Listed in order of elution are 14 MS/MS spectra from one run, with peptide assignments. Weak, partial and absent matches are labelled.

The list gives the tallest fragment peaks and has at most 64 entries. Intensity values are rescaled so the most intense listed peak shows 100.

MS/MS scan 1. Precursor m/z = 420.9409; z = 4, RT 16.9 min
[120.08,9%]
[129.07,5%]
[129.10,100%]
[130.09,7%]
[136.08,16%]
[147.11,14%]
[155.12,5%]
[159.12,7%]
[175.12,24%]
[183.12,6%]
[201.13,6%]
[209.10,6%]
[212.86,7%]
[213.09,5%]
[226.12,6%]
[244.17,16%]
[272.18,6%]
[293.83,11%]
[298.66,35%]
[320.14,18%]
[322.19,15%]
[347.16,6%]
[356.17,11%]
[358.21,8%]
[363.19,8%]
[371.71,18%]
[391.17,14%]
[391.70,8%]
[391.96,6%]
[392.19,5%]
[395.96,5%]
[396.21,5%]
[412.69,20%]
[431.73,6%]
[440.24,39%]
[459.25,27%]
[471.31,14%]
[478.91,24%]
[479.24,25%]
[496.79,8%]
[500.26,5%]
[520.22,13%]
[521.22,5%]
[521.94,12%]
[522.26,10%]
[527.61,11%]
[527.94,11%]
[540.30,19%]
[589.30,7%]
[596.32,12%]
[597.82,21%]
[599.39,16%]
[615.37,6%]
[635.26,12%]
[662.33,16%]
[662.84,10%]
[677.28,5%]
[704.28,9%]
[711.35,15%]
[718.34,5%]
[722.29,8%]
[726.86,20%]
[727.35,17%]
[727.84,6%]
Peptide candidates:
#1 EAHAEDSVMDHHFR: strong
Molecular formula: C70H101N23O24S | Calculated monoisotopic mass: 1679.7111 Da | Cleavages seen: 5 of 13 | Protein match: SERPINE1 mRNA-binding protein 1 (SERBP1, Q8NC51) | Measured neutral mass: 1679.734 Da | Order not fixed by the main ion series: E1-M9
Peaks accounted for:
- Imm-F, 120.08
- y1, 175.12
- y4^2, 298.66
- b3-18, 320.14
- y2, 322.19
- y5-18^2, 347.16
- y5^2, 356.17
- b4-18, 391.17
- y6-18^2, 412.69
- y3, 459.25
- b5-18, 520.22
- y4, 596.32
- b6-18, 635.26
- y5, 711.35

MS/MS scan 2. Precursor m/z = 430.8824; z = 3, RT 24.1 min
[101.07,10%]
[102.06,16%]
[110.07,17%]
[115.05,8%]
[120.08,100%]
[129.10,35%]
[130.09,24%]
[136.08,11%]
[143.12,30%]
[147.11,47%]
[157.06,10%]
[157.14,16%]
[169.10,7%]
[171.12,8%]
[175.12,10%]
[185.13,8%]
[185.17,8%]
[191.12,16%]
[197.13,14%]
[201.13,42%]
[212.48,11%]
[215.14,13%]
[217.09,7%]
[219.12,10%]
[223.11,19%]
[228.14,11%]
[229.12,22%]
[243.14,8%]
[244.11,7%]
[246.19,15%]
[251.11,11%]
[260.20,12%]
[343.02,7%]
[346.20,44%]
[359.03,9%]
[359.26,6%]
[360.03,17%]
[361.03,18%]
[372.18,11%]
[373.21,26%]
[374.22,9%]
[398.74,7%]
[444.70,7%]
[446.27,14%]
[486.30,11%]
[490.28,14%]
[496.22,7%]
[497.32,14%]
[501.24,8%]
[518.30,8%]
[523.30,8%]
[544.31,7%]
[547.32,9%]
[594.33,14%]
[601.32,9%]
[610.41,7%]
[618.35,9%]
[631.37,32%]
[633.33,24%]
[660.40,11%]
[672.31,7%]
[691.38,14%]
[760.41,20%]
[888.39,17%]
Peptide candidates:
#1 FAALSELHC(cam)DK: moderate
Measured neutral mass: 1289.625 Da
Peaks accounted for:
- Imm-E, 102.06
- Imm-H, 110.07
- Imm-F, 120.08
- y1-18, 129.10
- y1-17, 130.09
- y1, 147.11
- a2, 191.12
- b2, 219.12
- y7^2, 444.70
- y8^2, 501.24
- y5, 672.31
- y7, 888.39

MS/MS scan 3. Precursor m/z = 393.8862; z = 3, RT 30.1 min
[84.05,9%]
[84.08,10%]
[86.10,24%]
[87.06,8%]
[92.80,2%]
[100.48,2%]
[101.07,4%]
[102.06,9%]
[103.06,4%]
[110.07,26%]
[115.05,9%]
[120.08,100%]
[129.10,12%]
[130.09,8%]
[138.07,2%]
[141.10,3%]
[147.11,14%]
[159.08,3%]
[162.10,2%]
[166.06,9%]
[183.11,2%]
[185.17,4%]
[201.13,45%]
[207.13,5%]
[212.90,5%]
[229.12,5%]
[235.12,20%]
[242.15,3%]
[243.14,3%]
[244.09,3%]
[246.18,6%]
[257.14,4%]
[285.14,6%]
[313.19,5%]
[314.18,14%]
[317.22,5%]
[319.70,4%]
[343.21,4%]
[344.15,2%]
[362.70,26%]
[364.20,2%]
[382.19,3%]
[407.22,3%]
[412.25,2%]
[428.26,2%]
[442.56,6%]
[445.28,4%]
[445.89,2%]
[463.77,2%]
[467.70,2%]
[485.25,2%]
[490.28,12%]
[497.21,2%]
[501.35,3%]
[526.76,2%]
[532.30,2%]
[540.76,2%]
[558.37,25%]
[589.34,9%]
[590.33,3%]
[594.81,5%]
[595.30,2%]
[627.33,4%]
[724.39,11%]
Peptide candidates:
#1 GGELVPHFPAR: strong
Molecular formula: C54H82N16O14 | Calculated monoisotopic mass: 1178.6196 Da | Cleavages seen: 6 of 10 | Protein match: Filamin-B (FLNB, O75369) | Measured neutral mass: 1178.637 Da | Order not fixed by the main ion series: L4-V5, P9-R11
Peaks accounted for:
- Imm-E-18, 84.05
- Imm-L/I, 86.10
- a2, 87.06
- Imm-E, 102.06
- Imm-H, 110.07
- b2, 115.05
- Imm-F, 120.08
- int. EL, 243.14
- b3, 244.09
- int. HF, 285.14
- y5^2, 314.18
- y3, 343.21
- y6^2, 362.70
- int. PHF, 382.19
- y4, 490.28
- y5, 627.33
- y6, 724.39

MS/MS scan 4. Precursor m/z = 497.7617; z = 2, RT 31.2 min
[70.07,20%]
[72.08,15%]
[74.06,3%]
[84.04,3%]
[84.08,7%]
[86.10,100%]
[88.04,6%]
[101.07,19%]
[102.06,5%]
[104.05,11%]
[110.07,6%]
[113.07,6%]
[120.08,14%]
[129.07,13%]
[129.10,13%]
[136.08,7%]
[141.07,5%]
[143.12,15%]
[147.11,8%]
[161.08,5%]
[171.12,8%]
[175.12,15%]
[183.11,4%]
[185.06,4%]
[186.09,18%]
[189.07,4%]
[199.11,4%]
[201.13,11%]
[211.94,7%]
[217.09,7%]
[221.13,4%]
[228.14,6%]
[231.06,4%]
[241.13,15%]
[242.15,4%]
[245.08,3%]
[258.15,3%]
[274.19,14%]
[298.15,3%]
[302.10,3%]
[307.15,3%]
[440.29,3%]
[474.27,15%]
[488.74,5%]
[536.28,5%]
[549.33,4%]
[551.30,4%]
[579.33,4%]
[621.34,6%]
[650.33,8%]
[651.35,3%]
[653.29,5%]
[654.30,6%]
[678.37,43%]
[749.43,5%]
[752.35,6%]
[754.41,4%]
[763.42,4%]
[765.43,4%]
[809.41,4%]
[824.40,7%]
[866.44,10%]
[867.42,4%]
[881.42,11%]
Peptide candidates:
#1 IGGLAEFC(cam)K: moderate
Measured neutral mass: 993.509 Da
Peaks accounted for:
- Imm-E-18, 84.04
- Imm-K-17, 84.08
- Imm-L/I, 86.10
- Imm-E, 102.06
- Imm-F, 120.08
- y1-18, 129.10
- a2, 143.12
- y1, 147.11
- b2, 171.12
- b3, 228.14
- y2, 307.15
- y5, 654.30
- y7, 824.40
- y8, 881.42

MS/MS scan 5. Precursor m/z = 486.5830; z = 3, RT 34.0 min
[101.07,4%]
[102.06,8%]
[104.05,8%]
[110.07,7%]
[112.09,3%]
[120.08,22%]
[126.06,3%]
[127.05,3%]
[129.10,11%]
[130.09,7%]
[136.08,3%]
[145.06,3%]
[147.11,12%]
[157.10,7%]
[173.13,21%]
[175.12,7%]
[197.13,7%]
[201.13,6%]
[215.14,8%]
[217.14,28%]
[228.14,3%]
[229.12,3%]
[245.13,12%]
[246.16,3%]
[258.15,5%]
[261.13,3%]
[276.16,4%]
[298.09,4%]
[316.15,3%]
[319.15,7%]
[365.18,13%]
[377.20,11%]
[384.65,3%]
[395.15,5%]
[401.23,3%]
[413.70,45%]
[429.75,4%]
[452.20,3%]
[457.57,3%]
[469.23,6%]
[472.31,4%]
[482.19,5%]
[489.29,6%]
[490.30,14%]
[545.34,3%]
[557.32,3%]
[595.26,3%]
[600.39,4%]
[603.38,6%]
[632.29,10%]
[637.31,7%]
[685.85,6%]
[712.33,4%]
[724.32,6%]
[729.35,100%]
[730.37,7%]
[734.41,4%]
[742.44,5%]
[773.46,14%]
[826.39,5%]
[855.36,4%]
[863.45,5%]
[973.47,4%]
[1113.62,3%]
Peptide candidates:
#1 SPC(cam)HIEMILTEK: very strong
Molecular formula: C62H104N16O20S2 | Calculated monoisotopic mass: 1456.7054 Da | Cleavages seen: 11 of 11 | Protein match: Large ribosomal subunit protein uL22 (RPL17, P18621) | Measured neutral mass: 1456.727 Da | Order not fixed by the main ion series: none
Peaks accounted for:
- Imm-E, 102.06
- Imm-M, 104.05
- Imm-H, 110.07
- y1-18, 129.10
- y1-17, 130.09
- y1, 147.11
- a2, 157.10
- y2-18, 258.15
- y2, 276.16
- y3, 377.20
- int. PC(cam)H, 395.15
- y11^3, 457.57
- b4, 482.19
- y4, 490.30
- y9^2, 557.32
- b5, 595.26
- y5, 603.38
- y10^2, 637.31
- y11^2, 685.85
- b6, 724.32
- y6, 734.41
- b7, 855.36
- y7, 863.45
- y9, 1113.62

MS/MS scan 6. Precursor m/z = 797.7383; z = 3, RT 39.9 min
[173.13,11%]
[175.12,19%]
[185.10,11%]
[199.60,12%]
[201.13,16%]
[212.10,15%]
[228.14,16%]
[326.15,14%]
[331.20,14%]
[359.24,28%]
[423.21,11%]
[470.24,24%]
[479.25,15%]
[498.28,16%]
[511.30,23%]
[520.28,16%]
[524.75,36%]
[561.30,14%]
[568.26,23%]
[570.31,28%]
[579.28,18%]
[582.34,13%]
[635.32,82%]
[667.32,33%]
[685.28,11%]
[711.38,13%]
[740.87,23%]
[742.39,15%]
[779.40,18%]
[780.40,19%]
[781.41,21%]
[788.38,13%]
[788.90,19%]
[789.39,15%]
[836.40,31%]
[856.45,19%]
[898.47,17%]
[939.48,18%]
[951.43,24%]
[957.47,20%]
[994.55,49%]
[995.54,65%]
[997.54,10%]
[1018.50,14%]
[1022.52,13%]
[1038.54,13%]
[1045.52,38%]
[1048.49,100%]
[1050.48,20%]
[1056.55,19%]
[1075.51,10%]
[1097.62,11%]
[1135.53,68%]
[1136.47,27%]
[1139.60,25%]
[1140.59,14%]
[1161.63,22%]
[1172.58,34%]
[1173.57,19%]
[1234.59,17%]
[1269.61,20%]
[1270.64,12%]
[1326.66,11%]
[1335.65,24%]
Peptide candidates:
#1 IGHTGYLNTVTVSPDGSLC(cam)ASGGK: strong
Molecular formula: C101H163N29O36S | Calculated monoisotopic mass: 2390.1536 Da | Cleavages seen: 10 of 23 | Protein match: Small ribosomal subunit protein RACK1 (RACK1, P63244) | Measured neutral mass: 2390.193 Da | Order not fixed by the main ion series: I1-L7, G16-A20, S21-K24
Peaks accounted for:
- b9-18^2, 470.24
- b9^2, 479.25
- y11^2, 524.75
- y12^2, 568.26
- b11-18^2, 570.31
- b7, 742.39
- y9, 836.40
- b8, 856.45
- b18-17^2, 898.47
- b9-18, 939.48
- y10, 951.43
- b9, 957.47
- b20^2, 1022.52
- b10-18, 1038.54
- y11, 1048.49
- b10, 1056.55
- y12, 1135.53
- b11-18, 1139.60
- b11-17, 1140.59
- y13, 1234.59
- b13-17, 1326.66
- y14, 1335.65

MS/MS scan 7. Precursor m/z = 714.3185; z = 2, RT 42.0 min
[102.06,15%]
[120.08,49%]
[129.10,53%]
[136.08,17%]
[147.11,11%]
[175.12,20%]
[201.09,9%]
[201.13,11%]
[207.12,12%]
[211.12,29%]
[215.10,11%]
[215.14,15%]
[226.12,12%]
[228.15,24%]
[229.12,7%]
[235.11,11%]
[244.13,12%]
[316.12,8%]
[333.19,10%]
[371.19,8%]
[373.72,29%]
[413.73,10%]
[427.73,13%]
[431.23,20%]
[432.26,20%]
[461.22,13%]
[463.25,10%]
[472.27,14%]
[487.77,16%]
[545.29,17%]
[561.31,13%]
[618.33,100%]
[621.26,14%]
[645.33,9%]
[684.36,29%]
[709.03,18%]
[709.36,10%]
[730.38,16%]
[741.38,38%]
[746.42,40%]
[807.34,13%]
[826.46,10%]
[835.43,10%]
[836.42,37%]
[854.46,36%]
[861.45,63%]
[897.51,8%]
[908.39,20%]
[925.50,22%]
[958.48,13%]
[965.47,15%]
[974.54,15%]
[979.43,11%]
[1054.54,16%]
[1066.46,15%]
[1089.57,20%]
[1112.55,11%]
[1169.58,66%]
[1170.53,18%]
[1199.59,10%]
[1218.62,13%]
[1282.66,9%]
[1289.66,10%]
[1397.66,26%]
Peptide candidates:
#1 VDFSATWC(cam)GPC(cam)K: strong
Molecular formula: C62H90N16O19S2 | Calculated monoisotopic mass: 1426.6010 Da | Cleavages seen: 8 of 11 | Protein match: Thioredoxin (TXN, P10599) | Measured neutral mass: 1426.622 Da | Order not fixed by the main ion series: V1-D2, G9-C11
Peaks accounted for:
- Imm-F, 120.08
- y1-18, 129.10
- y1, 147.11
- b2, 215.10
- y4, 461.22
- y5, 621.26
- y6, 807.34
- y7, 908.39
- y8, 979.43
- y9, 1066.46

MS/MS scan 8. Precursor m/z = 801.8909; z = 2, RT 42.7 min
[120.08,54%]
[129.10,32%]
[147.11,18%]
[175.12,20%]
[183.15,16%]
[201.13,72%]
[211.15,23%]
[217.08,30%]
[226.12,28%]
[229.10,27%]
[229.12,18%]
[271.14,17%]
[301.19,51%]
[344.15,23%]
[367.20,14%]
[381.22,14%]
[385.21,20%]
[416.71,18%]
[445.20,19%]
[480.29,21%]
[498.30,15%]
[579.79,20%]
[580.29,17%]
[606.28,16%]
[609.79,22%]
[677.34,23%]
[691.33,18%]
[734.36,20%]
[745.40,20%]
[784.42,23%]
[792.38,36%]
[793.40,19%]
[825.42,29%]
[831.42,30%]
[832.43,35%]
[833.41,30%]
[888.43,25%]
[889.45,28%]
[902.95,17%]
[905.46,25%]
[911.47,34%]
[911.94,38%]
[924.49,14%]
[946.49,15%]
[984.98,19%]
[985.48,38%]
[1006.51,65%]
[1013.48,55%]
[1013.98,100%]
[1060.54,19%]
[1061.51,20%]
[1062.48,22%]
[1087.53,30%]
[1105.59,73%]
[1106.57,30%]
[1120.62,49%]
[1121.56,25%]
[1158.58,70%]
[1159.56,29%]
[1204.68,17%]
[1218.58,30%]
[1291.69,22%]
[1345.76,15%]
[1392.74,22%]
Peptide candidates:
#1 DIDTPDINIEGSEGK: very strong
Molecular formula: C66H107N17O29 | Calculated monoisotopic mass: 1601.7421 Da | Cleavages seen: 8 of 14 | Protein match: Neuroblast differentiation-associated protein AHNAK (AHNAK, Q09666) | Measured neutral mass: 1601.767 Da | Order not fixed by the main ion series: D1-I2, N8-I9, E10-G14
Peaks accounted for:
- y1-18, 129.10
- y1, 147.11
- a2, 201.13
- b2, 229.12
- b3, 344.15
- b4, 445.20
- y11^2, 579.79
- y6, 606.28
- y8, 833.41
- y9, 946.49
- y10, 1061.51
- y11, 1158.58

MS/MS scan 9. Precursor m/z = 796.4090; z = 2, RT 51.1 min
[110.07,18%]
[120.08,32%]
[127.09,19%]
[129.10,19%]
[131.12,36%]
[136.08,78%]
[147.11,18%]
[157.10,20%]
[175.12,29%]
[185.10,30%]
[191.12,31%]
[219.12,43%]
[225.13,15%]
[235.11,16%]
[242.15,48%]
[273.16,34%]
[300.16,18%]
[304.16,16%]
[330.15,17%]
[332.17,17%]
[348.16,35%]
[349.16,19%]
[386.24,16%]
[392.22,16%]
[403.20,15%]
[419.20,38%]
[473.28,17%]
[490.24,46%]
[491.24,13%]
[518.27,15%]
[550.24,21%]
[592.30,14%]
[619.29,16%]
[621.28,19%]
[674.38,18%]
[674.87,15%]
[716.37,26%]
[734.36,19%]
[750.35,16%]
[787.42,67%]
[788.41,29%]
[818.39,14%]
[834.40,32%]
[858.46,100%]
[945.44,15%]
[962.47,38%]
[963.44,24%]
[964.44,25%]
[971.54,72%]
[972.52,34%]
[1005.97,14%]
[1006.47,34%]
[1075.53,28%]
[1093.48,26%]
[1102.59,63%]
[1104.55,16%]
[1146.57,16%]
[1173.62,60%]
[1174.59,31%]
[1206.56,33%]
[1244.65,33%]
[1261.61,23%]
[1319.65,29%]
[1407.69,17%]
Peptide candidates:
#1 SPYAAMLAAQDVAQR: very strong
Molecular formula: C68H110N20O22S | Calculated monoisotopic mass: 1590.7824 Da | Cleavages seen: 10 of 14 | Protein match: Small ribosomal subunit protein uS11 (RPS14, P62263) | Measured neutral mass: 1590.803 Da | Order not fixed by the main ion series: S1-P2, Q10-D11, V12-Q14
Peaks accounted for:
- Imm-Y, 136.08
- a2, 157.10
- y1, 175.12
- b2, 185.10
- b3-18, 330.15
- int. PYA, 332.17
- b3, 348.16
- int. PYAA, 403.20
- b4, 419.20
- y4, 473.28
- b5, 490.24
- b6, 621.28
- y6, 716.37
- b7, 734.36
- y7, 787.42
- y8, 858.46
- y9, 971.54
- y10, 1102.59
- y11, 1173.62
- y12, 1244.65
- y13, 1407.69

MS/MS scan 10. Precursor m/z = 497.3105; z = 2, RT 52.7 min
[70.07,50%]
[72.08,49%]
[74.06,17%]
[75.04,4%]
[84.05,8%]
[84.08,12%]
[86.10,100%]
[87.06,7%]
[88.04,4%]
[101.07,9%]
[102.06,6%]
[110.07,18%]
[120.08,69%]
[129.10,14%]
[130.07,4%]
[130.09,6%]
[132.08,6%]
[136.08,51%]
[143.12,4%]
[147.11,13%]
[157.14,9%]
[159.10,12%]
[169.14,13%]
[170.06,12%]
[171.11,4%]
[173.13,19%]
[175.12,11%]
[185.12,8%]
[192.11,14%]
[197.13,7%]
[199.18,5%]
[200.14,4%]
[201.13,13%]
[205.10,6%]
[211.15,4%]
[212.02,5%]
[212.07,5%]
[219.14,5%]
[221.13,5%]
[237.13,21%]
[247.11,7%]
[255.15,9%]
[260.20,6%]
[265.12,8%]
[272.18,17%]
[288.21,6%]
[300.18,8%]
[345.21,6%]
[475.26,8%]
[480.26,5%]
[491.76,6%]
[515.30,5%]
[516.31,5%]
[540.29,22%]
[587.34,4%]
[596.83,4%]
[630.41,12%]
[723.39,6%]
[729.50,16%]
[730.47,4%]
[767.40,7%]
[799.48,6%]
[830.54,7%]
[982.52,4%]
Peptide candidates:
#1 YTVSLVAIK: moderate
Measured neutral mass: 992.606 Da
Peaks accounted for:
- Imm-V, 72.08
- Imm-T, 74.06
- Imm-K-17, 84.08
- Imm-L/I, 86.10
- y1-18, 129.10
- y1-17, 130.09
- Imm-Y, 136.08
- y1, 147.11
- a2, 237.13
- b2-18, 247.11
- y2, 260.20
- b2, 265.12
- y6, 630.41
- y7, 729.50
- y8, 830.54

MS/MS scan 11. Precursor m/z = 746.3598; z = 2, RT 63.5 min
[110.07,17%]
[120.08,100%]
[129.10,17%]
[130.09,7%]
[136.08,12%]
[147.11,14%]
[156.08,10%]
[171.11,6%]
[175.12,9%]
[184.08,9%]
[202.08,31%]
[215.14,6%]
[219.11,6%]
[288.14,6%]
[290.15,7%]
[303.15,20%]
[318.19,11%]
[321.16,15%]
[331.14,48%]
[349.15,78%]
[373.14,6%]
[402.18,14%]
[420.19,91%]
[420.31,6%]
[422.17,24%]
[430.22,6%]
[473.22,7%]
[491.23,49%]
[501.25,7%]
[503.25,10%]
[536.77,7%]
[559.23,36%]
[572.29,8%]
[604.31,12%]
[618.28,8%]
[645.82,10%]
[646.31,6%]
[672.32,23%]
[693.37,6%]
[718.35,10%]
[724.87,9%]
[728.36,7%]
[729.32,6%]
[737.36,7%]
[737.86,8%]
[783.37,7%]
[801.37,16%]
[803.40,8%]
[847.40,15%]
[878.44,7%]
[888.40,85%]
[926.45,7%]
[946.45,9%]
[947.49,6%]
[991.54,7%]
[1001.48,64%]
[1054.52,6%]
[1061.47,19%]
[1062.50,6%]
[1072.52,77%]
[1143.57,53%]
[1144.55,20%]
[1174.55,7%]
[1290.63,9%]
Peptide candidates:
#1 (carb)-GTFAALSELHC(cam)DK: strong
Molecular formula: C63H98N18O22S | Calculated monoisotopic mass: 1490.6824 Da | Cleavages seen: 10 of 12 | Protein match: Hemoglobin subunit beta (HBB, P02070) | Measured neutral mass: 1490.705 Da | Order not fixed by the main ion series: G1-T2, C11-D12
Peaks accounted for:
- Imm-H, 110.07
- Imm-F, 120.08
- y1-18, 129.10
- y1-17, 130.09
- y1, 147.11
- b2-18, 184.08
- b2, 202.08
- int. FA, 219.11
- int. FAA, 290.15
- a3, 321.16
- b3-18, 331.14
- b3, 349.15
- b4-18, 402.18
- b4, 420.19
- y3, 422.17
- b5-18, 473.22
- b5, 491.23
- y8^2, 501.25
- y4, 559.23
- y11^2, 645.82
- y5, 672.32
- y6, 801.37
- y7, 888.40
- y8, 1001.48
- y9-18, 1054.52
- y9, 1072.52
- y11, 1290.63

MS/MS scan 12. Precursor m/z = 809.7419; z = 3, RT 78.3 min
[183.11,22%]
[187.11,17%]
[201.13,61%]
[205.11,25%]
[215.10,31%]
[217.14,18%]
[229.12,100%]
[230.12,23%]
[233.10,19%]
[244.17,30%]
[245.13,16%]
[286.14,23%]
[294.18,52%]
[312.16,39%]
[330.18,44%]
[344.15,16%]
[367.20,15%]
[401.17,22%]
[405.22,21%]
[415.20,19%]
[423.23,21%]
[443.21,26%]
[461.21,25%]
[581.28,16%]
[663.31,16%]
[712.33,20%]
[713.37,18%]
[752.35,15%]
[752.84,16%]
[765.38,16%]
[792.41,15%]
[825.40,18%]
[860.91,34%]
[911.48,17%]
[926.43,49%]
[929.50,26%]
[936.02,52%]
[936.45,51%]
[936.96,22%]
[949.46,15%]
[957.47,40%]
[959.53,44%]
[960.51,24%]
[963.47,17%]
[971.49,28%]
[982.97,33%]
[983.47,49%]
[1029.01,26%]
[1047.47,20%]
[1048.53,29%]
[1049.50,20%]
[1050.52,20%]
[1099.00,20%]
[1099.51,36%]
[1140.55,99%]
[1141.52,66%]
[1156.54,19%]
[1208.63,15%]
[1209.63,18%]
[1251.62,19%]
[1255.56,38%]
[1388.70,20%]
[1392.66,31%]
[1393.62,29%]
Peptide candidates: none found
Measured neutral mass: 2426.204 Da

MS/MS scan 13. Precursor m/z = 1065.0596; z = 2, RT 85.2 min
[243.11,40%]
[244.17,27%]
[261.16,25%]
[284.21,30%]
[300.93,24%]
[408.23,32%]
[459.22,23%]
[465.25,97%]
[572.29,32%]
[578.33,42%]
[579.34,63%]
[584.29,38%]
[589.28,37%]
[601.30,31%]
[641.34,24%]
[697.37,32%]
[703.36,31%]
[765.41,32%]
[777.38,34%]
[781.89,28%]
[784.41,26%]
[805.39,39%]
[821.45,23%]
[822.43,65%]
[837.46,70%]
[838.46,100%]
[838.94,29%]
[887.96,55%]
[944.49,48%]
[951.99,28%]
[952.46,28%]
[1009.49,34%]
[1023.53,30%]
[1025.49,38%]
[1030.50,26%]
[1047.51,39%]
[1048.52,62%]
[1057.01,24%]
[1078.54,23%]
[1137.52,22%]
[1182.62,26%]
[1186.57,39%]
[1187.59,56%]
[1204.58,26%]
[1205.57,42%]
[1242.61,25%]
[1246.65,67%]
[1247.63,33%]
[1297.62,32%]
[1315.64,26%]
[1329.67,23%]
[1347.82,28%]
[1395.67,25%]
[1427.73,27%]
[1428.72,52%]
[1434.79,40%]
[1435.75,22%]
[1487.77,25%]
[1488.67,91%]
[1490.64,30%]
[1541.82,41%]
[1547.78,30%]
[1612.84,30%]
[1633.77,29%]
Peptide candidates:
#1 NQFQALLQYADPVSAQHAK: strong
Molecular formula: C95H145N27O29 | Calculated monoisotopic mass: 2128.0702 Da | Cleavages seen: 6 of 18 | Protein match: Polypyrimidine tract-binding protein 1 (PTBP1, P26599) | Measured neutral mass: 2128.105 Da | Order not fixed by the main ion series: N1-Q2, F3-A5, L7-Y9, A10-D11, P12-V13, S14-K19
Peaks accounted for:
- b2, 243.11
- b5, 589.28
- y6, 641.34
- y8, 837.46
- y10, 1023.53
- y12-17, 1297.62
- y13, 1427.73

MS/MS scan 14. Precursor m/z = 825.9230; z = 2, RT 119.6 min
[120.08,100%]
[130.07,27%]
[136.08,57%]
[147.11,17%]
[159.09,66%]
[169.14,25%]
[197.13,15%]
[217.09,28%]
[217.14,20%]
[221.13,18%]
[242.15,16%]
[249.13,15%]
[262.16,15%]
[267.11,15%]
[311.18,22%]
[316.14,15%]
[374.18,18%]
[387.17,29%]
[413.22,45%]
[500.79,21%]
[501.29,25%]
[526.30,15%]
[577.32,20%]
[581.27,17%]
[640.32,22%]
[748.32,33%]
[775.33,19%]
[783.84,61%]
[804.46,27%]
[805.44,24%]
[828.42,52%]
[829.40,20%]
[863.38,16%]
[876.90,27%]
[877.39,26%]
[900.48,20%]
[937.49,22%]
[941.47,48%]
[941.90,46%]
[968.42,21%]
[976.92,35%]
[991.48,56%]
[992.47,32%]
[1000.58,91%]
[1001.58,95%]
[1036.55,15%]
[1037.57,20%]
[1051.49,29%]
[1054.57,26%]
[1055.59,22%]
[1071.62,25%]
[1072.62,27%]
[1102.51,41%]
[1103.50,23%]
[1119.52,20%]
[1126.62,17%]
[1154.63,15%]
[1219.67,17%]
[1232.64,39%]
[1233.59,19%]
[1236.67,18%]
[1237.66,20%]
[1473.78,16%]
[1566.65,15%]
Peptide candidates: no peptide assigned
Measured neutral mass: 1649.831 Da

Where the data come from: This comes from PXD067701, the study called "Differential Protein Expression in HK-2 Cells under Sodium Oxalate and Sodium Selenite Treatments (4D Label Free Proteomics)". Sample source (organism): Homo sapiens. Conditions of this sample: strain: HK-2; material: cells; treatment: sodium oxalate. Proteins were cut into peptides with trypsin. Setup: Q Exactive, HCD.